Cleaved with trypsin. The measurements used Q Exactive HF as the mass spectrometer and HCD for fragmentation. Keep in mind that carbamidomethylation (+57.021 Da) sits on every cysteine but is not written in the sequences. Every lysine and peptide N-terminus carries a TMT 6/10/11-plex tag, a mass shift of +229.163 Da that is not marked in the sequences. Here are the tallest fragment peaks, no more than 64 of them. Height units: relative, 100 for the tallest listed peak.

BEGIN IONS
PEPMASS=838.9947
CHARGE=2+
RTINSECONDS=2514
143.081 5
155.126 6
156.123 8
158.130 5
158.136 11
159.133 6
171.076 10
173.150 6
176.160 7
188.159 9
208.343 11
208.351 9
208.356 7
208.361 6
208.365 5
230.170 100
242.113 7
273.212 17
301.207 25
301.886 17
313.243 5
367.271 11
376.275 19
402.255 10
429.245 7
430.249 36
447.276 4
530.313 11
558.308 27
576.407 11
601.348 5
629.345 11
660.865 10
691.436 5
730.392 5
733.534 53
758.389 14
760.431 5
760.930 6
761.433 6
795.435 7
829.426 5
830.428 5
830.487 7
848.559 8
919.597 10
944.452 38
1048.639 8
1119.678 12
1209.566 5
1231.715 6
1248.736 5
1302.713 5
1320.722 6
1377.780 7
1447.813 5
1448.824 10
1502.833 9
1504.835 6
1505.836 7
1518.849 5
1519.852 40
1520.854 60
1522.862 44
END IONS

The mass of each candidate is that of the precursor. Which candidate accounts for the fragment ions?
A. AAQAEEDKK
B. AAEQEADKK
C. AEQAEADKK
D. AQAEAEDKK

C
The matched b and y ions number 6 for A, 10 for B, 13 for C and 9 for D.

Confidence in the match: high
Peaks accounted for:
m/z 230.170: whole tag
m/z 273.212: a1
m/z 301.207: b1
m/z 376.275: y1
m/z 402.255: a2
m/z 430.249: b2
m/z 530.313: a3
m/z 558.308: b3
m/z 601.348: a4
m/z 629.345: b4
m/z 730.392: a5
m/z 733.534: y2
m/z 758.389: b5
m/z 829.426: b6
m/z 830.487: p-NH3(2+)
m/z 848.559: y3
m/z 919.597: y4
m/z 944.452: b7
m/z 1048.639: y5
m/z 1119.678: y6